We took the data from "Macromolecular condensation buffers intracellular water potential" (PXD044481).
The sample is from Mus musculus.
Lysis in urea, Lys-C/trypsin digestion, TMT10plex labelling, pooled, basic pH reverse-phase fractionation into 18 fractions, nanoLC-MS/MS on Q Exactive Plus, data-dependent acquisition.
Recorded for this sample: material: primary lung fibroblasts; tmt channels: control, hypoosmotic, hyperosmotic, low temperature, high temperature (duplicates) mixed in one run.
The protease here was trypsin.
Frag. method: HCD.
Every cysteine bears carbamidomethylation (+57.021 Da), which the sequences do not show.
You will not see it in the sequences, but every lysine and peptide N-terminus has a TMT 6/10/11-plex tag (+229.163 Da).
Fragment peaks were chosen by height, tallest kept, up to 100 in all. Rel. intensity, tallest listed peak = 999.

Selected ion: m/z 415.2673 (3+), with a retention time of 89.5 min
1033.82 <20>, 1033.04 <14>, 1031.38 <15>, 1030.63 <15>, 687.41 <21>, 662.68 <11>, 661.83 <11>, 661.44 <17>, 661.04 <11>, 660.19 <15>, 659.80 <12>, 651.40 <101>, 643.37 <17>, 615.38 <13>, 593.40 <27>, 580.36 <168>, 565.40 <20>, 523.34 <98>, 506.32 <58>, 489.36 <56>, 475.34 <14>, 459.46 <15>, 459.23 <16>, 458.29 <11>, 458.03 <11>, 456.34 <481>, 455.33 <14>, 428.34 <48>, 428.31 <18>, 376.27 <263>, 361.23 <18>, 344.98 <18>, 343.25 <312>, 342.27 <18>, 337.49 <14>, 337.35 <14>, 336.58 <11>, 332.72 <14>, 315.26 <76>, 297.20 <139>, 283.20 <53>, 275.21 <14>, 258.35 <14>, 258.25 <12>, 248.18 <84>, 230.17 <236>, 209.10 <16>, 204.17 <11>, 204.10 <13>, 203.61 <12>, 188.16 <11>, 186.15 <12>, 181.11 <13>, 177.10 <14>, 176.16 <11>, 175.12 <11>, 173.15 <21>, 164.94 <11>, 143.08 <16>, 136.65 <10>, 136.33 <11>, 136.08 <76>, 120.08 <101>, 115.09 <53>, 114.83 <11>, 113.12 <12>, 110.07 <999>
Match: LLHAGFK, probability 80% / ILHAGFK, probability 20%
Mass alone cannot separate the I and L versions.
Fragment annotation (top candidate): 110.07 = immonium H | 456.34 = b2+ | 343.25 = b1+ | 376.27 = y1+ | 230.17 = whole tag | 580.36 = y3+ | 297.20 = b3++ | 120.08 = immonium F | 651.40 = y4+ | 523.34 = y2+ | 315.26 = a1+ | 506.32 = y2-NH3+ | 428.34 = a2+ | 593.40 = b3+ | 565.40 = a3+ | 361.23 = b5++ | 209.10 = int. HA | 332.72 = b4++ | 181.11 = int. HA-CO